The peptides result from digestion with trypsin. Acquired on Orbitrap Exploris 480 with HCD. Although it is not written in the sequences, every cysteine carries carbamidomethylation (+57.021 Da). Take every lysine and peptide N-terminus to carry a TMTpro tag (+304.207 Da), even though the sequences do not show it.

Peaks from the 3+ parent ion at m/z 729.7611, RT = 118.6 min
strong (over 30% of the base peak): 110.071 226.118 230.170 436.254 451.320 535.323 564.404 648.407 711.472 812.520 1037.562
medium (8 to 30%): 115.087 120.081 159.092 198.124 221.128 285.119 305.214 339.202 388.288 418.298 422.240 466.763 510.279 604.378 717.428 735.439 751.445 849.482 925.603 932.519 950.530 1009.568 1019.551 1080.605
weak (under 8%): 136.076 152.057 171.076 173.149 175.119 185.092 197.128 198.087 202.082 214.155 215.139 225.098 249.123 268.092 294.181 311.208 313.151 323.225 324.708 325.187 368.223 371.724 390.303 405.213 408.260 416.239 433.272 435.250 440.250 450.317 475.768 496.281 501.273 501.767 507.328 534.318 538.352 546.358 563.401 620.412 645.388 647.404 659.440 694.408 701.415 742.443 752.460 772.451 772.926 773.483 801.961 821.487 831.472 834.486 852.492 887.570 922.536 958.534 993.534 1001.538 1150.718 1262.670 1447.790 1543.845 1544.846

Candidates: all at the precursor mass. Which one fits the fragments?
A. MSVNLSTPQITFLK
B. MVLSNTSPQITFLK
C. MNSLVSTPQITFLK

It is B, MVLSNTSPQITFLK.

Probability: 99%
Annotation: 120.081 = imm(F), 185.092 = int(SP), 197.128 = int(IT-H2O), 198.124 = int(PQ-CO), 202.082 = int(SN), 215.139 = int(IT), 221.128 = int(TF-CO), 226.118 = int(PQ), 249.123 = int(TF), 305.214 = whole tag, 313.151 = int(SPQ), 339.202 = int(PQI), 408.260 = a1, 436.254 = b1, 440.250 = int(PQIT), 451.320 = y1, 507.328 = a2, 535.323 = b2, 564.404 = y2, 620.412 = a3, 648.407 = b3, 711.472 = y3, 717.428 = b4-H2O, 735.439 = b4, 812.520 = y4, 821.487 = a5, 831.472 = b5-H2O, 849.482 = b5, 922.536 = a6, 925.603 = y5, 932.519 = b6-H2O, 950.530 = b6, 1009.568 = a7, 1019.551 = b7-H2O, 1037.562 = b7, 1150.718 = y7, 1262.670 = b9
Probably co-isolated: LWFTLDHPPKDWAYSK (4+, m/z 729.91): 538.352 = y2, 604.378 = b2, 701.415 = y3, 751.445 = b3, 772.451 = y4, 852.492 = b4, 958.534 = y5, 1080.605 = b6